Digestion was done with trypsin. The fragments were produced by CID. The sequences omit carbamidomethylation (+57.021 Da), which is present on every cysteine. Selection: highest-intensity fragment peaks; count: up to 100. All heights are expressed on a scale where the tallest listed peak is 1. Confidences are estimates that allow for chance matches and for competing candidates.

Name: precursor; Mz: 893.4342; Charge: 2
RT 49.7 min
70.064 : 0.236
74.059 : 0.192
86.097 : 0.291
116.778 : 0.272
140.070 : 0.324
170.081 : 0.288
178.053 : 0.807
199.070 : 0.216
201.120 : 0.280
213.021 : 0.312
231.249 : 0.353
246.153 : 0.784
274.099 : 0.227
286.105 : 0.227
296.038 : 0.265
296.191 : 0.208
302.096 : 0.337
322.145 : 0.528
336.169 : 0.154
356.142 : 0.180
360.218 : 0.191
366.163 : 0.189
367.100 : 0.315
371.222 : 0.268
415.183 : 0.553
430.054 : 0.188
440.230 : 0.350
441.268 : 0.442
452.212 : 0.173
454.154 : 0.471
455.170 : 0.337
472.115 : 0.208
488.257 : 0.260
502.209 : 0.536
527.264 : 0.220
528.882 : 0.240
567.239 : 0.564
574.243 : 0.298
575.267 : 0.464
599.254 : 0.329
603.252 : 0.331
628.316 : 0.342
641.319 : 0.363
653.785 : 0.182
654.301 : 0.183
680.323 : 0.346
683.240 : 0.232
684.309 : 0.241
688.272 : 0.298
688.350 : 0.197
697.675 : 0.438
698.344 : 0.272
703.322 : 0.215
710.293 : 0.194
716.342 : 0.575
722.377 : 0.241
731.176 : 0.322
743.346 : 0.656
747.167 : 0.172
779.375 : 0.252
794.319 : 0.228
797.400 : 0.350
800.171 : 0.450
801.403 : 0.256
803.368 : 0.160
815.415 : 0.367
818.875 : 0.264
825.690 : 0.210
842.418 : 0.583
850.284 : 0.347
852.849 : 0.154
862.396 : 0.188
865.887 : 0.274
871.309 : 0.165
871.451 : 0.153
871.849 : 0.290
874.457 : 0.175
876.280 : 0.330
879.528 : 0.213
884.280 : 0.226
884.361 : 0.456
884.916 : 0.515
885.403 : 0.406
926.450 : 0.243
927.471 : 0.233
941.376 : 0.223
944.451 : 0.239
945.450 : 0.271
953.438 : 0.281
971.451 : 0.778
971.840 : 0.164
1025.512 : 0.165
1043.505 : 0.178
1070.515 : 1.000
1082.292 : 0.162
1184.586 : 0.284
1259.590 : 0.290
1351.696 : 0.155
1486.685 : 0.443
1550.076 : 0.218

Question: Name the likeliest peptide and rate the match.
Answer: LDADSTLVEVDTSGHAR
Confidence in the match: 99%

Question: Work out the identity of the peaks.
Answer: [(246.153, "y2"), (440.230, "y4"), (527.264, "y5"), (628.316, "y6"), (743.346, "y7"), (842.418, "y8"), (971.451, "y9"), (1070.515, "y10"), (1486.685, "y14"), (779.375, "y15^2+"), (415.183, "b4"), (502.209, "b5"), (603.252, "b6"), (716.342, "b7"), (815.415, "b8"), (944.451, "b9"), (1043.505, "b10"), (1259.590, "b12"), (953.438, "y9-18"), (698.344, "b7-18"), (797.400, "b8-18"), (926.450, "b9-18"), (1025.512, "b10-18"), (201.120, "a2"), (575.267, "a6"), (688.350, "a7"), (884.916, "precursor-17^2+"), (302.096, "int. DAD"), (441.268, "int. LVEV"), (74.059, "immonium T"), (86.097, "immonium L/I"), (945.450, "b9 isotope")]

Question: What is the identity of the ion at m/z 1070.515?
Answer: It is y10 at m/z 1070.515: the last 10 residues (VEVDTSGHAR), charge 1+.

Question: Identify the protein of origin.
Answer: Nucleotide pyrophosphatase (HFX_1590, I3R4Y6), residues 403 to 419.

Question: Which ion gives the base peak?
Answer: The peak at m/z 1070.515 comes from y10, that is, the last 10 residues (VEVDTSGHAR), charge 1+.